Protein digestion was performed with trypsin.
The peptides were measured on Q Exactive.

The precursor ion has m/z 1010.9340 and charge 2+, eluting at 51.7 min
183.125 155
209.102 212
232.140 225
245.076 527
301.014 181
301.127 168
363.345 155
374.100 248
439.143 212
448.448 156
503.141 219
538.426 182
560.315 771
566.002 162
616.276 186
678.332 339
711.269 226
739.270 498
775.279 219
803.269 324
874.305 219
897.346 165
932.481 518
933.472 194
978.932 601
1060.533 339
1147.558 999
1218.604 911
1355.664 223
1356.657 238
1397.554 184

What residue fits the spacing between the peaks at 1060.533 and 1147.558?
The residue matching the gap of 87.025 is serine (S), residue mass 87.032.

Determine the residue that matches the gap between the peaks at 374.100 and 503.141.
gap=129.041; residue=glutamate (E); residue mass=129.043

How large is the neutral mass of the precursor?
M = (m/z − 1.00728) × 2 = 2019.853 Da.

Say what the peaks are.
232.140 [y2 +GR], 560.315 [y5 +QSL], 932.481 [y9], 1060.533 [y10 +Q], 1147.558 [y11 +S], 1218.604 [y12 +A], 1355.664 [y13 +H], 678.332 [y13 2+], 374.100 [b3 +[-17.0265]-QM[+15.9949]D], 503.141 [b4 +E], 803.269 [b6 +YH], 874.305 [b7 +A], 439.143 [b4-CH4SO], 739.270 [b6-CH4SO], 1397.554 [b13-CH4SO], 978.932 [prec-CH4SO 2+], 209.102 [internal-HA], 245.076 [internal-DE], 301.127 [internal-YH], 1356.657 [y13 M+1]

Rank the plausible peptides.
{"[-17.0265]-QM[+15.9949]DEYHASQGSLDQSLGR": "99%"}